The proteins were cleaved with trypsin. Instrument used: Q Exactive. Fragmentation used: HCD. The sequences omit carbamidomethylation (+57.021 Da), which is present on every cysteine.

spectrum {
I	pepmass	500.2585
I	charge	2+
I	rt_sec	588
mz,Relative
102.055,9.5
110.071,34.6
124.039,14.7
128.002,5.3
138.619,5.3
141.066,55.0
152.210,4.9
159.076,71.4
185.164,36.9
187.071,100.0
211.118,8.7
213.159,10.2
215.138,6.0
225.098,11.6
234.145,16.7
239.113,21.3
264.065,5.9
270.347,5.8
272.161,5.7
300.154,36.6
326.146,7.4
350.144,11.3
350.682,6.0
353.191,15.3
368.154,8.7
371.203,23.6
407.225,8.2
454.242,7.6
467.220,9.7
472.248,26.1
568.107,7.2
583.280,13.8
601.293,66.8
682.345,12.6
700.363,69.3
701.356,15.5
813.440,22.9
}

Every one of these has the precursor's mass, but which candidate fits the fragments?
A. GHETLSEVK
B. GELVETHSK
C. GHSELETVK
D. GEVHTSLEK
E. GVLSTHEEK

B - GELVETHSK. b and y ions with a match: 0 for A, 10 for B, 0 for C, 3 for D and 0 for E.

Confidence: near certain, 99%
Peak assignments: 102.055: immonium E | 110.071: immonium H | 159.076: a2 | 185.164: internal-LV-CO | 187.071: b2 | 211.118: internal-TH-CO | 213.159: internal-LV | 225.098: internal-HS | 234.145: y2 | 239.113: internal-TH | 272.161: a3 | 300.154: b3 | 326.146: internal-THS | 350.144: internal-ETH-H2O | 350.682: y6++ | 353.191: y3-H2O | 368.154: internal-ETH | 371.203: y3 | 407.225: y7++ | 454.242: y4-H2O | 467.220: internal-VETH | 472.248: y4 | 583.280: y5-H2O | 601.293: y5 | 682.345: y6-H2O | 700.363: y6 | 813.440: y7